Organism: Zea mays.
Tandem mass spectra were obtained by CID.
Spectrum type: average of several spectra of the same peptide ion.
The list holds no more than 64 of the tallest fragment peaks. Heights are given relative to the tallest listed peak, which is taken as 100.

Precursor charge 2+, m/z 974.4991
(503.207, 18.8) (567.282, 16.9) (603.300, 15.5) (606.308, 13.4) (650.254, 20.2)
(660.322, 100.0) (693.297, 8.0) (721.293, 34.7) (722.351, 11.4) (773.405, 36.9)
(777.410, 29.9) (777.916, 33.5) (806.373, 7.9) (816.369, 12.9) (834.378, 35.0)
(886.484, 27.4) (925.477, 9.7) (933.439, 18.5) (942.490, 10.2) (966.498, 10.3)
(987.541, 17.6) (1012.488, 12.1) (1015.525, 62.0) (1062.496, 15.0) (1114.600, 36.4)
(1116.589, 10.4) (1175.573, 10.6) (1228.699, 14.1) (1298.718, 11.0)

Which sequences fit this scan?
EYLDEALVEILGEEVAR (firm, 99%)

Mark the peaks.
603.300  y5
660.322  y6
773.405  y7
886.484  y8
1015.525  y9
1114.600  y10
1298.718  y12
650.254  b5
721.293  b6
834.378  b7
933.439  b8
1062.496  b9
1175.573  b10
503.207  b4-H2O
816.369  b7-H2O
693.297  a6
806.373  a7

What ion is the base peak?
Ion: y6. m/z: 660.322. Corresponds to the last 6 residues (GEEVAR), charge 1+.

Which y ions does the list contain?
y5, y6, y7, y8, y9, y10 and y12.

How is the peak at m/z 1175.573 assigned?
The m/z 1175.573 peak is b10, meaning the first 10 residues (EYLDEALVEI), charge 1+.

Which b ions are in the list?
b5, b6, b7, b8, b9 and b10.